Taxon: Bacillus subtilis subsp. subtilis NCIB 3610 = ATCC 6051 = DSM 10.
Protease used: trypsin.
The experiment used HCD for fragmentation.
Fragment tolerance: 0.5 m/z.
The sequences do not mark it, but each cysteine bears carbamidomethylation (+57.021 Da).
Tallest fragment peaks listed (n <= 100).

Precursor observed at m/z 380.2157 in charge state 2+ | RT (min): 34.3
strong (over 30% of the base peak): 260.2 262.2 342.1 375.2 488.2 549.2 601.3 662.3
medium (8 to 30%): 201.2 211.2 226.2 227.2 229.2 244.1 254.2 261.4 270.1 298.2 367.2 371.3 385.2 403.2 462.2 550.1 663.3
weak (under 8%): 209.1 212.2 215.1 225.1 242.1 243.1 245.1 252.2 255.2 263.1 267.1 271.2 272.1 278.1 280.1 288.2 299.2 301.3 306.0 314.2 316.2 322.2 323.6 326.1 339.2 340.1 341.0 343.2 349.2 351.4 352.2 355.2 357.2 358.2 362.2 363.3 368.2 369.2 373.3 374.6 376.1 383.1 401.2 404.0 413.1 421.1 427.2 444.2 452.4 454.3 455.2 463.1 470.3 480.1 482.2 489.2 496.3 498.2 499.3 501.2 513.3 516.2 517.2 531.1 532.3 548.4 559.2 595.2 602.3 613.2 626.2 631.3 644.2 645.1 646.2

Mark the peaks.
262.2 (y2), 375.2 (y3), 462.2 (y4), 549.2 (y5), 662.3 (y6), 211.2 (b2), 298.2 (b3), 385.2 (b4), 498.2 (b5), 613.2 (b6), 244.1 (y2-H2O), 444.2 (y4-H2O), 280.1 (b3-H2O), 367.2 (b4-H2O), 270.1 (a3), 371.3 (precursor-H2O²⁺), 368.2 (b4-H2O+i), 376.1 (y3+i), 463.1 (y4+i), 550.1 (y5+i), 663.3 (y6+i)

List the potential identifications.
PLSSIDK
Probability: 99%
Other possibilities: none found